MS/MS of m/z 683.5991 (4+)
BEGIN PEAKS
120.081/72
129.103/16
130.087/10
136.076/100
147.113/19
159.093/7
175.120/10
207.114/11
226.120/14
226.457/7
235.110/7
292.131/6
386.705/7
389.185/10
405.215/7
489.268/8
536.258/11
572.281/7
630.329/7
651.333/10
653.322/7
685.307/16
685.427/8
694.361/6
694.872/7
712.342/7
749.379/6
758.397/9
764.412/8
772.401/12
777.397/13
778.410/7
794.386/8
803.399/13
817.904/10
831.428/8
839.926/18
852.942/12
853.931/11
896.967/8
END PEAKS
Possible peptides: no confident match

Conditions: Digestion: trypsin. Fragmentation mode: HCD.